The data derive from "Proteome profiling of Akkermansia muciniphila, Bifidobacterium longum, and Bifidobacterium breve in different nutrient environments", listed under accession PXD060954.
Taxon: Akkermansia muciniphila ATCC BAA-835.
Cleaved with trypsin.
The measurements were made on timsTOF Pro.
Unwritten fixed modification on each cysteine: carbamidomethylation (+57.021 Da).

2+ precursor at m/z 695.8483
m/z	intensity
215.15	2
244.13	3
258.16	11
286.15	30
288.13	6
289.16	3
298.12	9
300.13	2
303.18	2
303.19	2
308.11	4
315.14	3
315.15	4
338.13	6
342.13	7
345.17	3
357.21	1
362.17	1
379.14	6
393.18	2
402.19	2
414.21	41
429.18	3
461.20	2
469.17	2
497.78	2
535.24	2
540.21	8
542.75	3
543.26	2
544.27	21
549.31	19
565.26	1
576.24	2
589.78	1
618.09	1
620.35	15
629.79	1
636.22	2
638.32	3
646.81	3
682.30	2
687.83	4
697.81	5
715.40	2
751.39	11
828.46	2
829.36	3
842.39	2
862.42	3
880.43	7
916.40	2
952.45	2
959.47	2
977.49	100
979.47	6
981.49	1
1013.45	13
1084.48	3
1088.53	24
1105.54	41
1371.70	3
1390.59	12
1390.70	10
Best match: VWQPEMAFLNR
Confidence in the match: confident, 99%
Modified residues: none
Elemental formula: C64H95N17O16S
Monoisotopic mass: 1389.6863 Da
Error: -3.1 ppm
Cleavages seen: 7 of 10
From protein: SSS sodium solute transporter superfamily (Amuc_0970, B2UQR7)
Position in protein: 693-703
Protein's organism: Akkermansia muciniphila
Fragment assignments:
| m/z | ion |
|---|---|
| 258.16 | a2+ |
| 286.15 | b2+ |
| 289.16 | y2+ |
| 414.21 | b3+ |
| 429.18 | internal PEMA |
| 544.27 | y9-H2O++ |
| 549.31 | y4+ |
| 576.24 | internal PEMAF |
| 620.35 | y5+ |
| 751.39 | y6+ |
| 842.39 | b7+ |
| 862.42 | y7-H2O+ |
| 880.43 | y7+ |
| 959.47 | y8-H2O+ |
| 977.49 | y8+ |
| 1088.53 | y9-NH3+ |
| 1105.54 | y9+ |